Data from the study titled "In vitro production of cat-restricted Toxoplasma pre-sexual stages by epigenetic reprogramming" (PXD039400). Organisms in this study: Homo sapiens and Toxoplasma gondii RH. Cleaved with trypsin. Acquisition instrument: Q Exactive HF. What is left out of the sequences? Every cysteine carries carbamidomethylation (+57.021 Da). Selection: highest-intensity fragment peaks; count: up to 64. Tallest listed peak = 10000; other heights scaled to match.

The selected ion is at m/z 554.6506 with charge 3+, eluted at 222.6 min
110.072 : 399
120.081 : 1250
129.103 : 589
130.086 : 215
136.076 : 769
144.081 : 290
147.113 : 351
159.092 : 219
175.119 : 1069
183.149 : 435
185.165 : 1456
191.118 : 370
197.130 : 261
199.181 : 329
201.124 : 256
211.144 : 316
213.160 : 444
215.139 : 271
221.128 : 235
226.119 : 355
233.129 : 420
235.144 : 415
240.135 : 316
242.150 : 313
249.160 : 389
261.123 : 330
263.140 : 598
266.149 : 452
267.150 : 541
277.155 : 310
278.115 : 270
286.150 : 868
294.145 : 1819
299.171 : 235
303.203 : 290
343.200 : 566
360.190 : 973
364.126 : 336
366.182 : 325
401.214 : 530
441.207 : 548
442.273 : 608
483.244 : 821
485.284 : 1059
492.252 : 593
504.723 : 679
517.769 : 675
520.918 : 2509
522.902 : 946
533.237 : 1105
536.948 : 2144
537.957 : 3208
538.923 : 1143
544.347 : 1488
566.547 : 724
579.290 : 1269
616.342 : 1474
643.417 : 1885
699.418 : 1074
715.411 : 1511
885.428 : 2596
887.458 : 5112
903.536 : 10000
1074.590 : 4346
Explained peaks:
147.113	y1
303.203	y3
544.347	y5
643.417	y6
903.536	y8
533.237	b5
129.103	y1-H2O
130.086	y1-NH3
240.135	b3-H2O
299.171	int IQG
360.190	int PYV
136.076	immonium Y
Match: GTVM[+15.9949]QLIPYVIQGVK (fairly high)
PTMs: oxidation on M4
Calculated mass: 1660.9222 Da
Backbone bonds with an ion: 6 of 14
Neutral mass: 1660.930 Da